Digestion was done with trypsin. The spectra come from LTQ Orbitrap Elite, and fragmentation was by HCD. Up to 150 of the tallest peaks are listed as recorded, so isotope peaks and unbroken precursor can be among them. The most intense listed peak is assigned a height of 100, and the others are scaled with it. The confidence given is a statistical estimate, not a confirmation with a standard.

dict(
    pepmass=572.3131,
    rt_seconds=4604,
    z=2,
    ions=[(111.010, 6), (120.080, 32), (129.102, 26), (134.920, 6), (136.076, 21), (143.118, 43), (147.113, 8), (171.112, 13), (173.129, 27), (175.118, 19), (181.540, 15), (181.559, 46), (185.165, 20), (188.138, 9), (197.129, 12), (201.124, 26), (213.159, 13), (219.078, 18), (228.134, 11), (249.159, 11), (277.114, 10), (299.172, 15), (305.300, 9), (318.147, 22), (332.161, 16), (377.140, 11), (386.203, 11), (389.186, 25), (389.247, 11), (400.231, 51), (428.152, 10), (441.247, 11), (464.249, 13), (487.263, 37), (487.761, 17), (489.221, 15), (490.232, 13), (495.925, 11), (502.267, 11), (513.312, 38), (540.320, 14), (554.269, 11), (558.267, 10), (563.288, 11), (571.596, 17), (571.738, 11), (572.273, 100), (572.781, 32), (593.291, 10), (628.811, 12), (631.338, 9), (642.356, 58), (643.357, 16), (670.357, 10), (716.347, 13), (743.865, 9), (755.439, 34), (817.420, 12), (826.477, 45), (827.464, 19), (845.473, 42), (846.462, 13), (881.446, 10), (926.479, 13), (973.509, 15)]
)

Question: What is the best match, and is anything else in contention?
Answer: GLM(+15.99)ALELPQR
Posterior probability: 99%
Other contenders: none in contention

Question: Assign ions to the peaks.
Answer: 143.118 a2 | 171.112 b2 | 175.118 y1 | 318.147 b3 | 332.161 int. LM(+15.99)A | 389.186 b4 | 400.231 y3 | 487.263 y8^2+ | 487.761 y8^2+ isotope | 502.267 b5 | 513.312 y4 | 642.356 y5 | 643.357 y5 isotope | 755.439 y6 | 826.477 y7 | 973.509 y8

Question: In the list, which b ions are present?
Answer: b2, b3, b4 and b5.

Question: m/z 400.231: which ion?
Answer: m/z 400.231 is labelled y3, which refers to the last 3 residues (PQR), charge 1+.

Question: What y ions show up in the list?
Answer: y1, y3, y4, y5, y6, y7 and y8.